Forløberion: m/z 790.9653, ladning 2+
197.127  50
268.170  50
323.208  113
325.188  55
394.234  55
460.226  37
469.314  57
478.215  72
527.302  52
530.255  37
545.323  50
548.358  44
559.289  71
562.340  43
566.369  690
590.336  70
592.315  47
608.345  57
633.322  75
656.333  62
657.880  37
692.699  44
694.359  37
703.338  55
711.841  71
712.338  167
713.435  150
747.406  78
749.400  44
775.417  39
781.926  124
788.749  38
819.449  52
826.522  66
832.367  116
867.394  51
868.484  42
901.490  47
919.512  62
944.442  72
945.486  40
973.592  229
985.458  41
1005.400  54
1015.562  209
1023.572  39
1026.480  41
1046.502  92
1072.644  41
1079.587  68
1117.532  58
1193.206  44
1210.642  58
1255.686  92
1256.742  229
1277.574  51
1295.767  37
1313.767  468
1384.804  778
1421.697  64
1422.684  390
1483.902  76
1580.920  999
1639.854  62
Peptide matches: {"SSLRIRLFNFSLK": "90%"}
Error: -2.4 ppm | Bonds covered: 3 of 12 | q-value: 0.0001 | Precursor neutral mass: 1579.916 Da | Order taken from the database: S1-R6, N9-K13
Peaks accounted for:
ion	m/z
y5-18	590.336
y5	608.345
b6	713.435
b7	826.522
y7	868.484
b8	973.592
precursor	1580.920

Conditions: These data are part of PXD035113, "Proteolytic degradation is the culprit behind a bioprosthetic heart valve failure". Species sampled: Homo sapiens. Enzymatic digestion was performed using trypsin. These spectra were measured on maXis.